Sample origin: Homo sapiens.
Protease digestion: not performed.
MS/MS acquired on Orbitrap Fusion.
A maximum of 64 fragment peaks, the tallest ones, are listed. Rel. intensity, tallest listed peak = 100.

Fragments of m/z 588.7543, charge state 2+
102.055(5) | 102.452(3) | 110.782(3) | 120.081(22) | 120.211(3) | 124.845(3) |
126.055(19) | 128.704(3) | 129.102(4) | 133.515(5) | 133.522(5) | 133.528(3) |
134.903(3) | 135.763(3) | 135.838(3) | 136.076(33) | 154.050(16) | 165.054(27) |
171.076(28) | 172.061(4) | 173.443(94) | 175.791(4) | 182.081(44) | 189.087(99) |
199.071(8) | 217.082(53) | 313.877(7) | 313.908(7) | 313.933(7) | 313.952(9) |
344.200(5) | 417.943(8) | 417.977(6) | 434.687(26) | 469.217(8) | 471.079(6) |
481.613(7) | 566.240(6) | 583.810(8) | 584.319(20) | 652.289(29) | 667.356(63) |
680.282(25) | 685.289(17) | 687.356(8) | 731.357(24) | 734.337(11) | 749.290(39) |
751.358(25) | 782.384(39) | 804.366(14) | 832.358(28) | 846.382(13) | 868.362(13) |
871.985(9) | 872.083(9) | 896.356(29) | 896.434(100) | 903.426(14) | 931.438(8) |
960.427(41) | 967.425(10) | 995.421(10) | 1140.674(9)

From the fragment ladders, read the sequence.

The precursor ion at m/z 588.7543 carries charge 2+, so its neutral mass is 1175.494 Da.

Beginning at water plus a proton (19.018), read the y ions from the C-terminus:
y1 182.081: +163.063 = Y
y(n) 584.319: +402.238 = a gap that this step does not resolve
y(n) 731.357: +147.038 = M(+15.99)
y(n) 846.382: +115.025 = D
y(n) 960.427: +114.045 = N
Subtracting the last y ion from MH+: 216.07 = possibly C + L/I, or D + T, or E + S (order not shown)

b series (read from the N-terminus; start 1.007, a proton):
b2 217.082: +216.075 = possibly C + L/I, or D + T, or E + S (order not shown)
b(n) 749.290: +532.208 = a gap that this step does not resolve
b(n) 896.356: +147.066 = F
b(n) 995.421: +99.065 = V
Remaining mass between the last b ion and MH+ - H2O: 163.07 = Y

Across the two ladders, b 749.290 to the complement of y 584.319: 156.10 = R

Sequence with mass gaps: (216.075 Da)NDM(+15.99)RFVY.

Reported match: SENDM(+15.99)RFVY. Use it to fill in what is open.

216.075 = SE (calculated 216.075)
Total: 1175.492 Da calculated, 1175.494 Da from the precursor.

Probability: 99%
Assignments:
182.081	y1
584.319	y4
731.357	y5
846.382	y6
960.427	y7
217.082	b2
749.290	b6
896.356	b7
995.421	b8
667.356	y5-CH4SO
782.384	y6-CH4SO
199.071	b2-H2O
685.289	b6-CH4SO
832.358	b7-CH4SO
189.087	a2
868.362	a7
967.425	a8
566.240	int DM(+15.99)RF
102.055	imm(E)
120.081	imm(F)
136.076	imm(Y)